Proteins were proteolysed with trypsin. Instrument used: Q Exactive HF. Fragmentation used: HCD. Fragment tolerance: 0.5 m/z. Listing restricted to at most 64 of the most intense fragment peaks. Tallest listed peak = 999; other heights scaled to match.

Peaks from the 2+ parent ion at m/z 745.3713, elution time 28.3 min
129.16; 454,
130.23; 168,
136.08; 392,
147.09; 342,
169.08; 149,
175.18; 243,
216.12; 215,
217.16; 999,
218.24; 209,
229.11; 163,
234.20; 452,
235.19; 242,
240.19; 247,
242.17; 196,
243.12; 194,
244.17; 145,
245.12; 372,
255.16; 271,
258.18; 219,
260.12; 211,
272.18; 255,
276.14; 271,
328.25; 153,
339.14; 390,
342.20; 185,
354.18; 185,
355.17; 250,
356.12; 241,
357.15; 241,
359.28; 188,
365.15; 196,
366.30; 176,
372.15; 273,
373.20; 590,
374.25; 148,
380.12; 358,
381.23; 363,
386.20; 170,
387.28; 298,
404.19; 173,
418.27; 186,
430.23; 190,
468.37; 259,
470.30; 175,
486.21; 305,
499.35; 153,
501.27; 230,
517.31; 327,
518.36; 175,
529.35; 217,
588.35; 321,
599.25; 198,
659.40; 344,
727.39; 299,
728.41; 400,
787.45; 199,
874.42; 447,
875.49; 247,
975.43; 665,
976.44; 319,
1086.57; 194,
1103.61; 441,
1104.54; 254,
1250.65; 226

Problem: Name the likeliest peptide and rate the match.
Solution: AAPFQTSQASASAPR, 99%

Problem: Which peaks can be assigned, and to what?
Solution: 175.18 (y1), 272.18 (y2), 430.23 (y4), 501.27 (y5), 588.35 (y6), 659.40 (y7), 787.45 (y8), 874.42 (y9), 975.43 (y10), 1103.61 (y11), 1250.65 (y12), 240.19 (b3), 387.28 (b4), 255.16 (y2-NH3), 1086.57 (y11-NH3), 599.25 (b6-NH3), 359.28 (a4), 875.49 (y9 13C), 976.44 (y10 13C), 1104.54 (y11 13C)

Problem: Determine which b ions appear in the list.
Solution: b3 and b4.

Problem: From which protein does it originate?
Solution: E1A-binding protein p400 (EP400, Q96L91), residues 1521 to 1535.

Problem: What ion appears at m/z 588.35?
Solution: The peak at m/z 588.35 is y6: the last 6 residues (SASAPR), charge 1+.